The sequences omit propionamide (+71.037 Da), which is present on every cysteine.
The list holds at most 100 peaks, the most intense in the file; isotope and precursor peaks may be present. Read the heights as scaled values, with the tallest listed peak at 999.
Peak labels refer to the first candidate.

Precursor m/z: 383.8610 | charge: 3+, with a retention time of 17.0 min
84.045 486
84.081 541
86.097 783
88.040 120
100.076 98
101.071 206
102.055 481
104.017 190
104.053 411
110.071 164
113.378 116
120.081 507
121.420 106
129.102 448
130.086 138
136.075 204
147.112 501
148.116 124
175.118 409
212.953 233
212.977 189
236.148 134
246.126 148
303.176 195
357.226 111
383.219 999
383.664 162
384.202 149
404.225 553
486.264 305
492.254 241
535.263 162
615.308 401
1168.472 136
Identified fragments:
mz,ion
175.118,y1 +R
303.176,y2 +Q
404.225,y3 +T
535.263,y4 +M
357.226,b3 +RLS
486.264,b4 +E
615.308,b5 +E
84.045,imm. E-H2O
86.097,imm. L/I
101.071,imm. Q
102.055,imm. E
104.053,imm. M
Hits:
* RLSEEMTQR	99%
PTMs: none; Elemental formula: C45H80N16O17S; Precursor mass error: +0.3 ppm; Protein match: Vacuolar protein-sorting-associated protein 36 (VPS36, A5PK00)

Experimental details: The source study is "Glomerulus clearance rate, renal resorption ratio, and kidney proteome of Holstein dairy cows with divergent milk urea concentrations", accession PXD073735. The sample was taken from Bos taurus. Experimental condition: strain: German Holstein; material: kidney cortex and medulla; medium: total mixed ration, 15% crude protein. Proteolytic enzyme: trypsin. Instrument = Q Exactive HF.